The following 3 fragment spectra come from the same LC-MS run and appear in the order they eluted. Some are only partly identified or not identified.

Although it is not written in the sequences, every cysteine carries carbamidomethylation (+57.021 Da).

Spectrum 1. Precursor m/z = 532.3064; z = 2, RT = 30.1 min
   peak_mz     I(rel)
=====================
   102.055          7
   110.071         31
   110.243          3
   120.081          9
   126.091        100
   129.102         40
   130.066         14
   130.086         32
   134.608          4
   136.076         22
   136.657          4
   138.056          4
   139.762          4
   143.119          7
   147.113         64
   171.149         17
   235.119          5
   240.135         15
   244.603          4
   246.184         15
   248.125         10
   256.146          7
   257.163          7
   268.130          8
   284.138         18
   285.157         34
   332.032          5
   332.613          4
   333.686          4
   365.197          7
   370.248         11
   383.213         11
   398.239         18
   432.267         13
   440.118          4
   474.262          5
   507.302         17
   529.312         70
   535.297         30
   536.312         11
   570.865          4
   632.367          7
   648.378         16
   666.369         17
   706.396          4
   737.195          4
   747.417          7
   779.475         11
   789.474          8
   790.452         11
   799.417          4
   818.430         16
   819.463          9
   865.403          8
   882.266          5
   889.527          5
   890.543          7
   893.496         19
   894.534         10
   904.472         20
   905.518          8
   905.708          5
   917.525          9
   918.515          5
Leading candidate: [Acetyl]-KNIHPWVK [very strong]
Peak annotations: 110.071 Imm-H, 129.102 y(1)-H2O, 130.086 y(1)-NH3, 143.119 a(1), 147.113 y(1), 235.119 HP internal, 246.184 y(2), 256.146 PW-CO internal, 257.163 a(2), 268.130 b(2)-NH3, 284.138 PW internal, 285.157 b(2), 333.686 y(5)²⁺, 370.248 a(3), 398.239 b(3), 507.302 a(4), 529.312 y(4), 535.297 b(4), 666.369 y(5), 818.430 b(6), 893.496 y(7)

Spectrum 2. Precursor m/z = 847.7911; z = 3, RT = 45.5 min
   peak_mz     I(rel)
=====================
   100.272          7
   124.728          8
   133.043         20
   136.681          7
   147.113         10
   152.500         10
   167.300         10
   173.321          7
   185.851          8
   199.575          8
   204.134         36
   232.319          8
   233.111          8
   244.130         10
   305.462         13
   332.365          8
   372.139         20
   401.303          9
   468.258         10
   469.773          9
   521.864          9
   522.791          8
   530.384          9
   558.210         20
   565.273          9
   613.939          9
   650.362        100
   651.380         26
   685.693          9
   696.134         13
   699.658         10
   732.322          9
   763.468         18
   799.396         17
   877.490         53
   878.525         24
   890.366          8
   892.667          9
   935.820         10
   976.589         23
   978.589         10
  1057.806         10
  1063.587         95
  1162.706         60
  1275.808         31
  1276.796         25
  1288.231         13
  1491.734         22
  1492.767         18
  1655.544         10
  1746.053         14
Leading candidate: CPNADLKPQEILVSVNIPYSRK [weak]
Peak annotations: 133.043 a(1), 147.113 y(1), 650.362 y(5), 877.490 y(7), 1063.587 y(9)

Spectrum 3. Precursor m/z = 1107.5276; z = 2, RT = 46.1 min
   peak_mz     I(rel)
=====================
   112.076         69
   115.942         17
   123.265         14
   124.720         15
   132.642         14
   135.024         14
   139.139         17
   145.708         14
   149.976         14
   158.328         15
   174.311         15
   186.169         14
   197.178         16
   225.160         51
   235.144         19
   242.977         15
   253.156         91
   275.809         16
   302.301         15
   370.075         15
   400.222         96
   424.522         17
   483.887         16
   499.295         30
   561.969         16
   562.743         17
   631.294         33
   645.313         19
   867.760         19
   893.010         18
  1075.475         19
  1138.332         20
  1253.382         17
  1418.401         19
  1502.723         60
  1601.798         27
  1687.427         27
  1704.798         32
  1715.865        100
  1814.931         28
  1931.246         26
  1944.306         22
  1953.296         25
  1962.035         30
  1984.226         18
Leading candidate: [Acetyl]-PLFVNVNDQTNEGIMHESK [weak]
Peak annotations: 112.076 a(1), 225.160 a(2), 235.144 b(2)-H2O, 253.156 b(2), 400.222 b(3), 499.295 b(4), 631.294 y(5)

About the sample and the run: The specimen is from Homo sapiens. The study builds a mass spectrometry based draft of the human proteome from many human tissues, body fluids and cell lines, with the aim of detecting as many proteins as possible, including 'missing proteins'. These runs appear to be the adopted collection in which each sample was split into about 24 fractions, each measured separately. Digestion protease: trypsin. How were the ions fragmented? By HCD.